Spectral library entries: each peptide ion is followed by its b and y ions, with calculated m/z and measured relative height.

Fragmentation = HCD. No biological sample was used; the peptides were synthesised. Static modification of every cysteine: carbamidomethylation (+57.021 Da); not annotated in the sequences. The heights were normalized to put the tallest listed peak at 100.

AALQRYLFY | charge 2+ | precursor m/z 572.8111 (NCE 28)
143.081:9.6 (b2)
182.081:58.4 (y1)
256.166:5.1 (b3)
270.666:0.5 (b5++)
329.150:73.5 (y2)
352.198:9.2 (b6++)
384.224:1.0 (b4)
408.740:6.6 (b7++)
442.234:1.3 (y3)
445.232:0.7 (y6++)
482.274:3.6 (b8++)
501.774:11.8 (y7++)
537.293:0.8 (y8++)
540.325:9.4 (b5)
605.297:0.6 (y4)
703.389:19.5 (b6)
761.398:14.8 (y5)
816.473:100.0 (b7)
889.457:30.5 (y6)
963.541:44.9 (b8)
1002.541:20.9 (y7)
1073.578:3.0 (y8)

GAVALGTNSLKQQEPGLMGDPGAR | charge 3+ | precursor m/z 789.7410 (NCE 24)
175.119:20.8 (y1)
228.134:26.4 (b3)
299.171:37.7 (b4)
400.230:74.6 (y4)
412.255:21.8 (b5)
485.742:95.8 (y10++)
570.822:16.1 (b12++)
572.279:27.2 (y6)
614.293:7.0 (y12++)
634.852:11.2 (b13++)
699.373:20.9 (b14++)
703.319:29.6 (y7)
742.370:20.0 (y14++)
771.400:6.4 (b9)
776.410:7.2 (b16++)
832.952:6.8 (b17++)
873.425:7.7 (y9)
899.449:21.3 (y17++)
949.973:17.4 (y18++)
970.477:100.0 (y10)
978.484:59.0 (y19++)
1035.026:29.5 (y20++)
1070.544:26.3 (y21++)
1268.696:9.4 (b13)
1397.738:34.8 (b14)

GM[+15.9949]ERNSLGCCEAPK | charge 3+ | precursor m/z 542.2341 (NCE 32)
147.113:6.5 (y1)
205.064:4.2 (b2)
244.166:40.8 (y2)
245.608:0.3 (b4++)
302.642:2.6 (y5++)
315.203:15.5 (y3)
334.107:0.5 (b3)
346.145:13.2 (b6++)
382.657:8.3 (y6++)
402.687:1.8 (b7++)
411.168:3.3 (y7++)
431.198:1.0 (b8++)
444.245:7.3 (y4)
467.710:1.3 (y8++)
490.208:2.3 (b4)
511.213:0.7 (b9++)
604.276:33.3 (y5)
646.298:3.6 (y11++)
691.268:41.6 (b12++)
691.283:41.6 (b6)
710.819:19.3 (y12++)
764.307:17.7 (y6)
804.367:11.1 (b7)
821.328:100.0 (y7)
861.388:6.8 (b8)
934.412:4.7 (y8)
1021.419:2.0 (b9)
1021.444:2.0 (y9)
1135.487:0.4 (y10)

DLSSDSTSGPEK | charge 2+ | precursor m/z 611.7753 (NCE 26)
147.113:9.3 (y1)
229.118:57.9 (b2)
316.150:16.0 (b3)
430.230:4.9 (y4)
497.720:16.8 (y10++)
517.262:10.0 (y5)
705.341:24.3 (y7)
907.400:37.8 (y9)
994.432:100.0 (y10)